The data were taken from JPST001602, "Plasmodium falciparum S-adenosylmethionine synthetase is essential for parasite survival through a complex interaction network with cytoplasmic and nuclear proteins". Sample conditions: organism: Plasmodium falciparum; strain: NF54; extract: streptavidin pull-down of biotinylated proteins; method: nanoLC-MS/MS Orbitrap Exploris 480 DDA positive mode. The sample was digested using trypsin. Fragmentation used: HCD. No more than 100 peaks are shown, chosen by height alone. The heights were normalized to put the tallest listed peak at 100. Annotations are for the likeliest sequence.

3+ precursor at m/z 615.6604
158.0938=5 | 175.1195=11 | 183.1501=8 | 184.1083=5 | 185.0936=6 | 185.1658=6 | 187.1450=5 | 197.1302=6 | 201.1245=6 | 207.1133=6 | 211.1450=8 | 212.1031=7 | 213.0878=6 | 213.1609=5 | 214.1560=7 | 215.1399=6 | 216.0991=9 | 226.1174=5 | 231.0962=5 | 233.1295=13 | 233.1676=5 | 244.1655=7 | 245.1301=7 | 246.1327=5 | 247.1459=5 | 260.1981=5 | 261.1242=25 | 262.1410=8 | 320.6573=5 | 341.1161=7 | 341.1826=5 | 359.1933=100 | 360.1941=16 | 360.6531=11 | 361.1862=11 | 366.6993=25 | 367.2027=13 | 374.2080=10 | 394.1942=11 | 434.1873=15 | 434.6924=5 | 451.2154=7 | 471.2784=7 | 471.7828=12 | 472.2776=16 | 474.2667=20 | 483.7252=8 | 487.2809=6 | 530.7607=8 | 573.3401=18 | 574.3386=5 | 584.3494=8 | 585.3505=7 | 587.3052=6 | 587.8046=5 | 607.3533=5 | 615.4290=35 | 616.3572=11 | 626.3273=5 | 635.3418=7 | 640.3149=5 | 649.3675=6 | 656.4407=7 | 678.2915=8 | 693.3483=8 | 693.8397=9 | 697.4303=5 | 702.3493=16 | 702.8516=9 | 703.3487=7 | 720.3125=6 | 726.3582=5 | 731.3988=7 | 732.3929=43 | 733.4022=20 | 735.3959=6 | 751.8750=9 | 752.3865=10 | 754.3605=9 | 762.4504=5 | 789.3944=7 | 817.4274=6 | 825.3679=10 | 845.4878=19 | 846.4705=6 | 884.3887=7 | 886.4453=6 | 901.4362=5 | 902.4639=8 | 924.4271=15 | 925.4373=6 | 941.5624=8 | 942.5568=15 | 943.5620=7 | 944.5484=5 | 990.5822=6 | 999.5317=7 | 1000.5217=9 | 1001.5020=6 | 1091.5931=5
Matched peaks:
* 262.14 = y2 +DK
* 359.19 = y3 +P
* 472.28 = y4 +I
* 635.34 = y5 +Y
* 732.39 = y6 +P
* 366.70 = y6²⁺
* 845.49 = y7 +L
* 944.55 = y8 +V
* 817.43 = y13²⁺
* 212.10 = b2 +NP
* 754.36 = b6
* 901.44 = b7 +F
* 451.22 = b7²⁺
* 341.18 = y3-H2O
* 884.39 = b7-NH3
* 184.11 = a2
* 726.36 = a6
* 374.21 = PYL internal
* 640.31 = PYLEH internal
* 360.19 = y3 13C
* 367.20 = y6²⁺ 13C
* 733.40 = y6 13C
What it could be:
* NPYLEHFVLPYIPDK: 0.99
PTMs: none
Matched intensity: 35%
Bonds covered: 9 of 14
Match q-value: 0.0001
Residues whose order the peaks leave open: N1-P2, Y3-H6, D14-K15